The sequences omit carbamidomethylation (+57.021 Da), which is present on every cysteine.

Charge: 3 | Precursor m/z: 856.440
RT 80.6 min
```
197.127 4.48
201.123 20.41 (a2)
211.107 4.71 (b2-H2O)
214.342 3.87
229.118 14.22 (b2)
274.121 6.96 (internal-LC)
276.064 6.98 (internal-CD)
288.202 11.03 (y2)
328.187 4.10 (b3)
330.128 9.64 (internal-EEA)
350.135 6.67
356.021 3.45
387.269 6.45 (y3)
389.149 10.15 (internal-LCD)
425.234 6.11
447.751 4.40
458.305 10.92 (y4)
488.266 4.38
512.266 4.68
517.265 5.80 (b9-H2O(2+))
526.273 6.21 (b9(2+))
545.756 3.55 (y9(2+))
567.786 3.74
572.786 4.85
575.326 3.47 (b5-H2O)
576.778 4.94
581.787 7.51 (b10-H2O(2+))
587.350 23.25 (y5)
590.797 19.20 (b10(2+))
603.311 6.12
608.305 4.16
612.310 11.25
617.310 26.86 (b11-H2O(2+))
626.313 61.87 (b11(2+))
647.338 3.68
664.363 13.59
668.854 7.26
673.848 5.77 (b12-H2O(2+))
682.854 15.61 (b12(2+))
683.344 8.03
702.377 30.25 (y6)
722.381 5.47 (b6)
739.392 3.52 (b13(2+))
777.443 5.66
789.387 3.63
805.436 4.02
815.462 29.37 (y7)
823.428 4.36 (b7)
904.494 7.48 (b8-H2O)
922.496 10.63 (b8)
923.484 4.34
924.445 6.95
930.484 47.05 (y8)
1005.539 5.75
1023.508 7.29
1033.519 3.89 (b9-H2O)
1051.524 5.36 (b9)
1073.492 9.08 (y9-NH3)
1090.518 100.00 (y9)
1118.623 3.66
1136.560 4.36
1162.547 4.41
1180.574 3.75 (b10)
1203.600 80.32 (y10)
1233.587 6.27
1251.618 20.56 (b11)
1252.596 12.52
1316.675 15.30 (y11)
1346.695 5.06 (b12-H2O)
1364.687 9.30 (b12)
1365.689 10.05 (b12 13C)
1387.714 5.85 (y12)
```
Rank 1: EVVKHETVEEAILCDIDEAVIR (99%)
Elemental formula: C110H183N29O39S
Monoisotopic mass: 2566.2949 Da
Explained intensity: 80%
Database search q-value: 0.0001
From protein: PABS domain-containing protein (ASPBRDRAFT_194500, A0A1L9UP84)
Position in protein: 103-124
Measured neutral mass: 2566.298 Da
Residues the ladder does not order: E1-V2, K4-E6, I21-R22

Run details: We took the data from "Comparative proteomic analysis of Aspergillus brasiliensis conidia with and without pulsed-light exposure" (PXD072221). The sample derives from Aspergillus brasiliensis CBS 101740. Conditions of this sample: strain: CBS 101740; material: conidia; treatment: untreated control; dose: 0 J/cm2. The digest was prepared with trypsin. The mass spectrometer was Q Exactive HF.